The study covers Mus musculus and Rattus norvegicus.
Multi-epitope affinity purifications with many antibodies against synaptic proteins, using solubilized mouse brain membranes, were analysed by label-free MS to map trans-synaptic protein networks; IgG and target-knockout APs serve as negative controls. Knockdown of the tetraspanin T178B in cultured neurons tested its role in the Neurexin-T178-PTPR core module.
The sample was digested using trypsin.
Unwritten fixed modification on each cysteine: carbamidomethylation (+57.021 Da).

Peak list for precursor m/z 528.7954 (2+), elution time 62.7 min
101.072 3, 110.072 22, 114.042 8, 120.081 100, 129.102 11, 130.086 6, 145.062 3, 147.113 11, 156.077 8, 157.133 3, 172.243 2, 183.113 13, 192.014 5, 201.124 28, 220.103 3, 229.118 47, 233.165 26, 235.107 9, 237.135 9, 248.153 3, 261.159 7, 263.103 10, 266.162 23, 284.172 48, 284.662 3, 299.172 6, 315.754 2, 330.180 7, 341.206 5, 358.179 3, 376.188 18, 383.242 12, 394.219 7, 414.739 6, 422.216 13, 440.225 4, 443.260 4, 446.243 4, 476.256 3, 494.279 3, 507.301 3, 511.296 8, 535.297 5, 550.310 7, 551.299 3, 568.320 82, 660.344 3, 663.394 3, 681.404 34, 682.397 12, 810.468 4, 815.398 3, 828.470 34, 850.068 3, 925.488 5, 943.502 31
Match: IDFIGQVHK (secure)
PTMs: none; Theoretical neutral mass: 1055.5764 Da; Mass error: -0.1 ppm; Bond coverage: 8 of 8; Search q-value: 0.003; Neutral mass: 1055.576 Da; Cleavage: one end was not made by the enzyme; Stretches of unproven order: none
Ion assignments: y(1) = 147.11; y(2) = 284.17; y(3) = 383.24; y(4) = 511.30; y(5) = 568.32; y(5)^2+ = 284.66; y(6) = 681.40; y(6)^2+ = 341.21; y(7) = 828.47; y(7)^2+ = 414.74; y(8) = 943.50; b(2) = 229.12; b(3) = 376.19; y(1)-H2O = 129.10; y(1)-NH3 = 130.09; y(2)-H2O = 266.16; y(5)-NH3 = 551.30; y(8)-H2O = 925.49; b(3)-H2O = 358.18; a(2) = 201.12; internal FI-CO = 233.17; internal DF-CO = 235.11; internal VH = 237.14; internal FI = 261.16; internal DF = 263.10; internal IGQ = 299.17; internal GQVH = 422.22; internal FIGQ = 446.24; immonium Q = 101.07; immonium H = 110.07; immonium F = 120.08